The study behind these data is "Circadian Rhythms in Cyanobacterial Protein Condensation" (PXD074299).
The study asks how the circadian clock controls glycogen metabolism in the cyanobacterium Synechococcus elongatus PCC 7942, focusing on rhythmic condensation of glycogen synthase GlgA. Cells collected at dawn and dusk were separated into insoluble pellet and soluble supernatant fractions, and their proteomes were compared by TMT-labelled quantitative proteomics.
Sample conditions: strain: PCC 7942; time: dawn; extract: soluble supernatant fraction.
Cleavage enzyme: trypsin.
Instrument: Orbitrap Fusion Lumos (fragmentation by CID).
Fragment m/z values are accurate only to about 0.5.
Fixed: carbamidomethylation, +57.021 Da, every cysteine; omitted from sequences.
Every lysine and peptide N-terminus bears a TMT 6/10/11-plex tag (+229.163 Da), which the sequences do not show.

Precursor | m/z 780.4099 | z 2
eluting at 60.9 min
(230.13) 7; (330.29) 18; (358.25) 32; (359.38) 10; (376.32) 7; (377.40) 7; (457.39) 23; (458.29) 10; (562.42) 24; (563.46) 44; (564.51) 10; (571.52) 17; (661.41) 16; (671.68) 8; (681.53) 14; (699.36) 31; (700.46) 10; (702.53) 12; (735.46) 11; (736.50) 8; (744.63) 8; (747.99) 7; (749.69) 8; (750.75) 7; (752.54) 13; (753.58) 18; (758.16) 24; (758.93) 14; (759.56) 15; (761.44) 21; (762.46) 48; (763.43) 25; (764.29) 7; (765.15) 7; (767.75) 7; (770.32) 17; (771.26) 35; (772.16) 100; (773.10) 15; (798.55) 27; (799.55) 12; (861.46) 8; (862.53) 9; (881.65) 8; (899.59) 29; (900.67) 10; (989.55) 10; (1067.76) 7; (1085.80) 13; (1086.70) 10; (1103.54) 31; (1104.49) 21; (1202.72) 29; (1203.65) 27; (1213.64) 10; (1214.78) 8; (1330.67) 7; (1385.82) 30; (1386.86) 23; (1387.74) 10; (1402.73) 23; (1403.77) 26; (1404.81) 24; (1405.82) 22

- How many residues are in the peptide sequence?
  11 residues long.

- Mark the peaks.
  330.29 → a1
358.25 → b1
359.38 → b1 isotope
457.39 → b2
571.52 → b3
661.41 → y5
681.53 → b4-H2O
699.36 → b4
700.46 → b4 isotope
762.46 → y6
763.43 → y6 isotope
771.26 → parent-H2O²⁺
798.55 → b5
799.55 → b5 isotope
861.46 → y7
881.65 → b6-H2O
899.59 → b6
900.67 → b6 isotope
989.55 → y8
1067.76 → b7-H2O
1085.80 → b7
1086.70 → b7 isotope
1103.54 → y9
1104.49 → y9 isotope
1202.72 → y10
1203.65 → y10 isotope
1213.64 → b8
1214.78 → b8 isotope
1385.82 → b10
1386.86 → b10 isotope

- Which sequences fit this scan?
    QVNQVTWQGDR: 99%

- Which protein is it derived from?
  Amine oxidase domain-containing protein (Synpcc7942_0132, Q31S05), residues 132 to 142 (other genes whose proteins hold it: 1).

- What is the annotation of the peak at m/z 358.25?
  The peak at m/z 358.25 is assigned to b1, which represents the first residue (Q), charge 1+.

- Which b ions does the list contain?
  b1, b2, b3, b4, b5, b6, b7, b8 and b10.

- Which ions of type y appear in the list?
  y5, y6, y7, y8, y9 and y10.